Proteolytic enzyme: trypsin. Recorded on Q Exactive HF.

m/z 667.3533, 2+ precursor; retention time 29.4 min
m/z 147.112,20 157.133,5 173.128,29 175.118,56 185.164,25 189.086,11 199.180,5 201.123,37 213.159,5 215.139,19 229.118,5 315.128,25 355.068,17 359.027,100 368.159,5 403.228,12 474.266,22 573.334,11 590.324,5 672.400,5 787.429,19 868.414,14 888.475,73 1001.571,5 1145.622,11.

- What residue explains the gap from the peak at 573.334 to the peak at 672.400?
  Here the gap is 99.066, a match for valine (V) with its residue mass of 99.068.

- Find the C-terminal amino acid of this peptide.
  Lysine, symbol K.

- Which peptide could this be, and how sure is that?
  TSGSITDVVAGQAK
Est. probability: 99%

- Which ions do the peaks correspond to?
  - y1, 147.112
- y4, 403.228
- y5, 474.266
- y6, 573.334
- y7, 672.400
- y8, 787.429
- y9, 888.475
- y12, 1145.622
- b2, 189.086
- y2-NH3, 201.123
- b4-H2O, 315.128
- IT internal, 215.139

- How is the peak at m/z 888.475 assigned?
  The ion y9 gives the peak at m/z 888.475; it corresponds to the last 9 residues (TDVVAGQAK), charge 1+.

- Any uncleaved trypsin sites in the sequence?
  The peptide contains none.

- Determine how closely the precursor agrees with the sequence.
  Calculated m/z 667.3515 implies an error of +2.7 ppm.

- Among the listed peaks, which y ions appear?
  y1, y4, y5, y6, y7, y8, y9 and y12.